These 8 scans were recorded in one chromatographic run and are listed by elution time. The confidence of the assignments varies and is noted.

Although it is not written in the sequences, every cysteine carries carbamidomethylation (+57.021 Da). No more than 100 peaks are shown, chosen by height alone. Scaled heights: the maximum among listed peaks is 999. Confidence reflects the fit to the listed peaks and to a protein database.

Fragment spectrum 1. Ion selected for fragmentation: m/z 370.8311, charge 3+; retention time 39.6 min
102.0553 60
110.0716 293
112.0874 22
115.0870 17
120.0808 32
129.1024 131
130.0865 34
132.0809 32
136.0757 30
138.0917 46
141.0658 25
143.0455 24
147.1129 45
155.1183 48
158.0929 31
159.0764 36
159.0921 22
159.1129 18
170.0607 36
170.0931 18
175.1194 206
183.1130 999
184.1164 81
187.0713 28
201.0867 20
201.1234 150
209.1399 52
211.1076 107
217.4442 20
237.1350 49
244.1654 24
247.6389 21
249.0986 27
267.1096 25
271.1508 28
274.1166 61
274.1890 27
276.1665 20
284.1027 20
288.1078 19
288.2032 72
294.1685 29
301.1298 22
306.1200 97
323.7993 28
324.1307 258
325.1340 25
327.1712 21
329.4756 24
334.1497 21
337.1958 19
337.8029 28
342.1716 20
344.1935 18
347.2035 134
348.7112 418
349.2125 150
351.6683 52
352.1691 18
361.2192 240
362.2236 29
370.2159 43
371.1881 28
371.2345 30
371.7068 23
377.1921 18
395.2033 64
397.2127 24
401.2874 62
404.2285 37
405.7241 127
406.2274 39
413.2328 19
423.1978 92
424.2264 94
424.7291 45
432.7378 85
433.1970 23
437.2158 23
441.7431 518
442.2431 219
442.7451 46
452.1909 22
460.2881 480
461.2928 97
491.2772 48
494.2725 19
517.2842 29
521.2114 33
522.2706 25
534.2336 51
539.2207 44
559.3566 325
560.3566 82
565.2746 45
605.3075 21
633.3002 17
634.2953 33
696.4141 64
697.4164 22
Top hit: NMYHQFDR, high, 90%
Error: +0.2 ppm
Backbone bonds with an ion: 5 of 7
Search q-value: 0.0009
Matched peaks:
  110.0716 imm(H)
  112.0874 imm(R-NH3)
  120.0808 imm(F)
  136.0757 imm(Y)
  158.0929 y1-NH3+
  175.1194 y1+
  351.6683 y5++
  352.1691 y5++ isotope
  433.1970 y6++
  437.2158 y3+
  565.2746 y4+
Likely also present: EVGEHVVSVR, charge 3, m/z 370.87; its peaks: y2+ 274.1890, y3+ 361.2192, y4+ 460.2881, y5+ 559.3566, y6+ 696.4141

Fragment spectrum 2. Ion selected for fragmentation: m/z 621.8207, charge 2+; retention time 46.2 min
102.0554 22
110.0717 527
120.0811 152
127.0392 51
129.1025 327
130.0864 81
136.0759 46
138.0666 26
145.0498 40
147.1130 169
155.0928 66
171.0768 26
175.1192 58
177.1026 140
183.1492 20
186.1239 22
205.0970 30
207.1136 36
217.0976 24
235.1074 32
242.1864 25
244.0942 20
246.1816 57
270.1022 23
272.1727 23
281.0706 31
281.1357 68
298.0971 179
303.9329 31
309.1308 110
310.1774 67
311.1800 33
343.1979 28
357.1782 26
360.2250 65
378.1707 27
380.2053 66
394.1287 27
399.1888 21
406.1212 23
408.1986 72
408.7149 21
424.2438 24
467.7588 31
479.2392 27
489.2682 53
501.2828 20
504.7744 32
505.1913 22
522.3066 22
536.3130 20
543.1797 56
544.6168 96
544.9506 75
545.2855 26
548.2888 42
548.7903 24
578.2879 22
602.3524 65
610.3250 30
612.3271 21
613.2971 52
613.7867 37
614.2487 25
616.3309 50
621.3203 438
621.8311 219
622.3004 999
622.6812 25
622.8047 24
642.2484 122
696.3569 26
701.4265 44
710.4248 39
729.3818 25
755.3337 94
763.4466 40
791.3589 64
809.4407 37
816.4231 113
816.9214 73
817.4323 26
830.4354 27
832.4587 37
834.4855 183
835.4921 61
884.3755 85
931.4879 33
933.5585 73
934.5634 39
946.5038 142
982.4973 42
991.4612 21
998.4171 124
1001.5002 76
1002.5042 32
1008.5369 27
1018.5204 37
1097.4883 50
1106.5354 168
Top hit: FSAQLEKEYK, high, 90%
Error: -1.9 ppm
Backbone bonds with an ion: 6 of 9
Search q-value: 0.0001
Matched peaks:
  102.0554 imm(E)
  120.0811 imm(F)
  129.1025 y1-H2O+
  130.0864 y1-NH3+
  136.0759 imm(Y)
  147.1130 y1+
  207.1136 a2+
  217.0976 b2-H2O+
  235.1074 b2+
  310.1774 y2+
  504.7744 y8++
  548.2888 y9++
  548.7903 y9++ isotope
  696.3569 y5+
  809.4407 y6+
  1008.5369 y8+

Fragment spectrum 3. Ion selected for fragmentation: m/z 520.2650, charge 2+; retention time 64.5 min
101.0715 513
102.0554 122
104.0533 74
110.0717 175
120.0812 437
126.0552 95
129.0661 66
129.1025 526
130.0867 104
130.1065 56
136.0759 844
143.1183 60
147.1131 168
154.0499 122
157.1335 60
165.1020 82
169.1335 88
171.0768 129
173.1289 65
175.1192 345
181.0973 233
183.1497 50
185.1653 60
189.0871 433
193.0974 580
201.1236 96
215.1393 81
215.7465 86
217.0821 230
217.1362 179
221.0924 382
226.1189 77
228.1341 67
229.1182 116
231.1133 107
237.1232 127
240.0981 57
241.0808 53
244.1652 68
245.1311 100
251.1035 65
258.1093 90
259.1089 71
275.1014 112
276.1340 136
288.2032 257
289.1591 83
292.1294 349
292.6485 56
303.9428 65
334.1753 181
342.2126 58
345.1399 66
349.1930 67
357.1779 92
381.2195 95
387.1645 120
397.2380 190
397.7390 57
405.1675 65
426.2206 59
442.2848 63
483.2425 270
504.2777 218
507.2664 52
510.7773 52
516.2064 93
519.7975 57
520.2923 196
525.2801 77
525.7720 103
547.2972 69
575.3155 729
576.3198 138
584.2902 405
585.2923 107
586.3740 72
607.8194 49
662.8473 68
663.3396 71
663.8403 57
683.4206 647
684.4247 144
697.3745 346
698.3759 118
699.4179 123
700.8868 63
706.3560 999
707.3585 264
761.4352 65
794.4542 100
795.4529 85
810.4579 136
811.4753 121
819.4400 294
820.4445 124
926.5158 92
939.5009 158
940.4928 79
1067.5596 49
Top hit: GYIMASELR, very high, 99%
Error: -1.3 ppm
Backbone bonds with an ion: 6 of 8
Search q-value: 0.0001
Matched peaks:
  102.0554 imm(E)
  104.0533 imm(M)
  136.0759 imm(Y)
  175.1192 y1+
  193.0974 a2+
  221.0924 b2+
  288.2032 y2+
  334.1753 b3+
  483.2425 y8-NH3++
  504.2777 y4+
  575.3155 y5+
  576.3198 y5+ isotope
  706.3560 y6+
  707.3585 y6+ isotope
  819.4400 y7+
  820.4445 y7+ isotope

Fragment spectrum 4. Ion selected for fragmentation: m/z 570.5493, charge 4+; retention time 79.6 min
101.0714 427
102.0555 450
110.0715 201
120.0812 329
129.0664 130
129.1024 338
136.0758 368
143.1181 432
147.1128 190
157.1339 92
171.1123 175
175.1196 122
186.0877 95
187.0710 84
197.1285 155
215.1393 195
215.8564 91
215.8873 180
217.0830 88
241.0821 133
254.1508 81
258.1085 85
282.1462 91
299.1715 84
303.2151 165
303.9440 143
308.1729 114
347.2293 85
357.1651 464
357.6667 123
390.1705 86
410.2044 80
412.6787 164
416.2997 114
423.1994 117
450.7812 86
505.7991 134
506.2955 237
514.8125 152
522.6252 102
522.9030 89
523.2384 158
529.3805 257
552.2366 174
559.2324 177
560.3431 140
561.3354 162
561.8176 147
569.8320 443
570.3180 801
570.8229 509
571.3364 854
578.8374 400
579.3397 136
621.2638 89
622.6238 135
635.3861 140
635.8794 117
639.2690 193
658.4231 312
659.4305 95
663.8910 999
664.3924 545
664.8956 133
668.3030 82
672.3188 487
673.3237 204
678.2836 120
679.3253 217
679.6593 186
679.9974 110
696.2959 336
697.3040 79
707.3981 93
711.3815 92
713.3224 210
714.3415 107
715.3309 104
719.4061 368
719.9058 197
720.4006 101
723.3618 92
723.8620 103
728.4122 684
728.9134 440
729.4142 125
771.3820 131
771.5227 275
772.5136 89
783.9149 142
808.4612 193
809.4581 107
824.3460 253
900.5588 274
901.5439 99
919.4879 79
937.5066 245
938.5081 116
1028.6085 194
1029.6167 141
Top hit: LGHDESGQEGLQQELELLRK, very high, 99%
Error: +5.6 ppm
Backbone bonds with an ion: 18 of 19
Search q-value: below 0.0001
Matched peaks:
  101.0714 imm(Q)
  102.0555 imm(E)
  110.0715 imm(H)
  129.1024 y1-H2O+
  143.1181 a2+
  147.1128 y1+
  171.1123 b2+
  186.0877 internal GQ
  187.0710 internal EG
  217.0830 internal ES
  258.1085 internal QE
  299.1715 internal GLQ
  303.2151 y2+
  308.1729 b3+
  412.6787 b8++
  416.2997 y3+
  423.1994 b4+
  450.7812 y7++
  505.7991 y8-H2O++
  506.2955 y8-NH3++
  514.8125 y8++
  529.3805 y4+
  552.2366 b5+
  578.8374 y9++
  579.3397 y9++ isotope
  621.2638 b6-H2O+
  635.3861 y10++
  639.2690 b6+
  658.4231 y5+
  659.4305 y5+ isotope
  663.8910 y11++
  664.3924 y11++ isotope
  664.8956 y11++ 2nd isotope
  668.3030 a7+
  678.2836 b7-H2O+
  696.2959 b7+
  697.3040 b7+ isotope
  719.4061 y12-H2O++
  719.9058 y12-H2O++ isotope
  728.4122 y12++
  728.9134 y12++ isotope
  729.4142 y12++ 2nd isotope
  771.5227 y6+
  783.9149 y13-NH3++
  824.3460 b8+
  900.5588 y7+
  1028.6085 y8+
  1029.6167 y8+ isotope

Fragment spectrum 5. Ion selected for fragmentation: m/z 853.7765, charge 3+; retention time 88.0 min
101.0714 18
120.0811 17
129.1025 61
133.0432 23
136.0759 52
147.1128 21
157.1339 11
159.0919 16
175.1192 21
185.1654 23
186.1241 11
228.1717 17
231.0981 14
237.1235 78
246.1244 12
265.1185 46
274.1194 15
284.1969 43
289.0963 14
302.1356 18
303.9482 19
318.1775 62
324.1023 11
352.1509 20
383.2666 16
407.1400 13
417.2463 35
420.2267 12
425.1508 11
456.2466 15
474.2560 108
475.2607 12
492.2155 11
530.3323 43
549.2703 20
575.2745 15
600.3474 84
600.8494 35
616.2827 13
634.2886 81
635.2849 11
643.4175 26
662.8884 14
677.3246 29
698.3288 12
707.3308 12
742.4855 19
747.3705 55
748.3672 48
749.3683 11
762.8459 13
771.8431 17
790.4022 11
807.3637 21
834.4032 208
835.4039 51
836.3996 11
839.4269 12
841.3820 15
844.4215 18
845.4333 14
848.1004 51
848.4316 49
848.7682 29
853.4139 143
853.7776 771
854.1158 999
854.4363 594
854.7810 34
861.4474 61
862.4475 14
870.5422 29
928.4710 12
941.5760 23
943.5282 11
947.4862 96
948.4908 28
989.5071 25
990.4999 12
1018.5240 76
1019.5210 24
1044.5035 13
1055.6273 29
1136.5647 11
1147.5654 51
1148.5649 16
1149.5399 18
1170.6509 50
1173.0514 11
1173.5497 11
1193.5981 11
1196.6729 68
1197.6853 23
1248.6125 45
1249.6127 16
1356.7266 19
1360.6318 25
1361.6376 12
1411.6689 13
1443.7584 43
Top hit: RQIQSLMCEVDGLRGTNEALLR, low, 60% / anything else, low, 40%
Matched peaks:
  101.0714 imm(Q)
  133.0432 imm(C(cam))
  175.1192 y1+
  600.3474 y11++
  600.8494 y11++ isotope
  848.1004 precursor-NH3+++
  848.4316 precursor-NH3+++ isotope
  848.7682 precursor-NH3+++ 2nd isotope
  853.7776 precursor+++
  854.1158 precursor+++ isotope
  1044.5035 b18++
  1136.5647 b20++
  1193.5981 y21-NH3++
  1360.6318 b11+
  1361.6376 b11+ isotope
Likely also present: AGKYEQAIQCYTEAISLCPTEK, charge 3, m/z 854.07; its peaks: y1+ 147.1128, b4+ 420.2267, y4+ 474.2560, b5+ 549.2703, y5+ 634.2886, b6+ 677.3246, y6+ 747.3705, b7+ 748.3672, y7+ 834.4032, b8+ 861.4474, y8+ 947.4862, b9+ 989.5071, y9+ 1018.5240, y10+ 1147.5654, b10+ 1149.5399, y11+ 1248.6125

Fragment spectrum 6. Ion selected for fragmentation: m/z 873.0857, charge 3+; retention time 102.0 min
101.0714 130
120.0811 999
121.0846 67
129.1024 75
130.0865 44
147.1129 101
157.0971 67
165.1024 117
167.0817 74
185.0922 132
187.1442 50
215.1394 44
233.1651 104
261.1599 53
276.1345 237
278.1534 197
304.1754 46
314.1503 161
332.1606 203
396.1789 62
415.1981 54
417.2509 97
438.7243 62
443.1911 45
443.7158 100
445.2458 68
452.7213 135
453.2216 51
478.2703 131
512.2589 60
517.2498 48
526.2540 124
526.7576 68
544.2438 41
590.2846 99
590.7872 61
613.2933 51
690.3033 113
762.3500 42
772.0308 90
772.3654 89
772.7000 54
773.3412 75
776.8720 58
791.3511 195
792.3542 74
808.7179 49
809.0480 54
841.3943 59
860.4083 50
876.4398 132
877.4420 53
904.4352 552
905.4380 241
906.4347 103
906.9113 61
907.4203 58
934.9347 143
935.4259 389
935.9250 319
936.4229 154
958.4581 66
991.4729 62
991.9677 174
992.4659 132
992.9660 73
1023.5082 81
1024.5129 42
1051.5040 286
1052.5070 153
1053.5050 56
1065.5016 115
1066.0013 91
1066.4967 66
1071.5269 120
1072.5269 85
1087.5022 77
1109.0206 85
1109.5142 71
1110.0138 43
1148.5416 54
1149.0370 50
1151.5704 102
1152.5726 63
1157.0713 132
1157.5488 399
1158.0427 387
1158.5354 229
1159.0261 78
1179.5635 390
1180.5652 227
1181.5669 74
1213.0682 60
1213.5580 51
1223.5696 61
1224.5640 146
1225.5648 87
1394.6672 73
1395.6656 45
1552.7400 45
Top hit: TWEEARLHGAWTRHEDPQQNR, high, 90%
Error: +0.9 ppm
Backbone bonds with an ion: 3 of 20
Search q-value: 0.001
Matched peaks:
  101.0714 imm(Q)
  512.2589 b8++
  590.2846 y9++
  590.7872 y9++ isotope
  1023.5082 b8+
  1024.5129 b8+ isotope
  1151.5704 b10+
  1152.5726 b10+ isotope
  1179.5635 y9+
  1180.5652 y9+ isotope
  1181.5669 y9+ 2nd isotope
  1213.0682 b20-H2O++
Likely also present: FRCPETLFQPSFIGMESAGIHETTYNSIMK, charge 4, m/z 873.67; its peaks: y1+ 147.1129, y2+ 278.1534, y4+ 478.2703, b5+ 690.3033, b6+ 791.3511, b7+ 904.4352, b8+ 1051.5040

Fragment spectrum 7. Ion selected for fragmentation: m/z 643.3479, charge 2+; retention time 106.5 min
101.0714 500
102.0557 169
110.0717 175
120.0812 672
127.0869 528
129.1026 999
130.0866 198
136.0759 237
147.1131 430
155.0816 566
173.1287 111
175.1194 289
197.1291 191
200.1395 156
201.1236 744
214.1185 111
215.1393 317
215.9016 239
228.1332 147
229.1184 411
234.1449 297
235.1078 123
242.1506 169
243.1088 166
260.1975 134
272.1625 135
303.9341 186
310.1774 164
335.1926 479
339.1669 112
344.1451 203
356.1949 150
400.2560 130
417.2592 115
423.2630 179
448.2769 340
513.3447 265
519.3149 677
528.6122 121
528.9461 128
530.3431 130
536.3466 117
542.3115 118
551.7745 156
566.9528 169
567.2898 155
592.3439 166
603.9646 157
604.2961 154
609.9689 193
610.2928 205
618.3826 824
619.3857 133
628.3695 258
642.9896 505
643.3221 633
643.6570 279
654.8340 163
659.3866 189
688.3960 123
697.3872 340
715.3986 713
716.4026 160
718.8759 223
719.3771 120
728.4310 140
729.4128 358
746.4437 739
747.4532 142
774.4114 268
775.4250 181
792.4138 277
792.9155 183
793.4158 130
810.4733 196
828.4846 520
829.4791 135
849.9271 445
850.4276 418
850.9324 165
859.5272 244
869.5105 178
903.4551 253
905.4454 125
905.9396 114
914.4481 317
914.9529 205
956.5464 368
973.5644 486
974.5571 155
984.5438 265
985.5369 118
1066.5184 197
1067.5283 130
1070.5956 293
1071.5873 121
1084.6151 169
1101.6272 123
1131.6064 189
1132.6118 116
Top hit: GPFDSFVILYK, very high, 99%
Error: +4.5 ppm
Backbone bonds with an ion: 7 of 10
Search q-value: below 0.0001
Matched peaks:
  120.0812 imm(F)
  127.0869 a2+
  129.1026 y1-H2O+
  130.0866 y1-NH3+
  136.0759 imm(Y)
  147.1131 y1+
  155.0816 b2+
  310.1774 y2+
  423.2630 y3+
  519.3149 y4-NH3+
  536.3466 y4+
  618.3826 y5-NH3+
  619.3857 y5-NH3+ isotope
  869.5105 y7+
  984.5438 y8+
  1131.6064 y9+
  1132.6118 y9+ isotope
Likely also present: KSALLDSIQNLQVALTSK, charge 3, m/z 643.71; its peaks: y2+ 234.1449, y3+ 335.1926, b4+ 400.2560, y4+ 448.2769, b5+ 513.3447, b6+ 628.3695, b7+ 715.3986, y7+ 746.4437, b8+ 828.4846, y8+ 859.5272, b9+ 956.5464, y9+ 973.5644, y10+ 1101.6272

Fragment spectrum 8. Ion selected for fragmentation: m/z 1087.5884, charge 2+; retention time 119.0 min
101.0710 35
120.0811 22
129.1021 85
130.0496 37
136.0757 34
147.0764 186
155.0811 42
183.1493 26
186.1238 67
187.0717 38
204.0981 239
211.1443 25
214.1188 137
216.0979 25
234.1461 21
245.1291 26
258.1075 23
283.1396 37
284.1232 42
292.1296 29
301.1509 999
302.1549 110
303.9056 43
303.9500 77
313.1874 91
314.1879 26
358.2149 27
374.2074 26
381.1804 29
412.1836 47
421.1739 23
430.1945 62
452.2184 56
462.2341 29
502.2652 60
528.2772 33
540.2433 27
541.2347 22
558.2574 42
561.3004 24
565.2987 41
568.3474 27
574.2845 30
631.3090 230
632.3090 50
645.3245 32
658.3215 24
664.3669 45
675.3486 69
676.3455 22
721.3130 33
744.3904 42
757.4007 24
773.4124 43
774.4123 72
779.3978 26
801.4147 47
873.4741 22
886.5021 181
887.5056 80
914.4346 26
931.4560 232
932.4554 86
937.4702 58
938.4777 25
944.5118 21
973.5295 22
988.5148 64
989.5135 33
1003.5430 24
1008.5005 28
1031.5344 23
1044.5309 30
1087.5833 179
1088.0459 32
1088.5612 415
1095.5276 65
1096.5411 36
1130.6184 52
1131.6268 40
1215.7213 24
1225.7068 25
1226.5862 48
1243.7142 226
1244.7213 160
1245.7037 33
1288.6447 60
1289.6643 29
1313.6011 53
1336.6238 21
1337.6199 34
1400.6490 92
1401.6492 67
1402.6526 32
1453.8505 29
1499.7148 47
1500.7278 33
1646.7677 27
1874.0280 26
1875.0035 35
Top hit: LKAPFSELPFLPLYQEPGQ, high, 90%
Error: +7.5 ppm
Backbone bonds with an ion: 10 of 18
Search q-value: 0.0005
Matched peaks:
  101.0710 imm(Q)
  120.0811 imm(F)
  130.0496 y1-NH3+
  136.0757 imm(Y)
  147.0764 y1+
  155.0811 internal PG
  183.1493 internal LP-CO
  187.0717 y2-NH3+
  204.0981 y2+
  211.1443 internal LP
  245.1291 internal PF
  258.1075 internal QE
  283.1396 y3-H2O+
  284.1232 y3-NH3+
  292.1296 internal YQ
  301.1509 y3+
  302.1549 y3+ isotope
  358.2149 internal LPF
  374.2074 internal PLY
  412.1836 y4-H2O+
  421.1739 internal YQE
  430.1945 y4+
  502.2652 internal PLYQ
  540.2433 y5-H2O+
  541.2347 y5-NH3+
  558.2574 y5+
  568.3474 internal PFLPL
  574.2845 internal PFSEL
  631.3090 internal PLYQE
  632.3090 internal PLYQE isotope
  721.3130 y6+
  773.4124 b7+
  886.5021 b8+
  887.5056 b8+ isotope
  914.4346 y8-NH3+
  931.4560 y8+
  932.4554 y8+ isotope
  1044.5309 y9+
  1087.5833 precursor++
  1130.6184 b10+
  1131.6268 b10+ isotope
  1215.7213 a11+
  1225.7068 b11-H2O+
  1243.7142 b11+
  1244.7213 b11+ isotope
  1288.6447 y11+
  1453.8505 b13+
  1874.0280 b16+

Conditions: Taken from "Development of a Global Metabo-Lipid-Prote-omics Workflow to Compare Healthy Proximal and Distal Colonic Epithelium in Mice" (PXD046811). The sample originates from Mus musculus. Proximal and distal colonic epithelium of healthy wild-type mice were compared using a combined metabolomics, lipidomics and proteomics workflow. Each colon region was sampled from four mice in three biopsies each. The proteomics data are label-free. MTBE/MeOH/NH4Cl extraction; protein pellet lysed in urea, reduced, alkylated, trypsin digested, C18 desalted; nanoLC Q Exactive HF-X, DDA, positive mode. Sample conditions: genotype: wild type; health: healthy. Digest: trypsin. The measurements used Q Exactive HF-X as the mass spectrometer and HCD for fragmentation.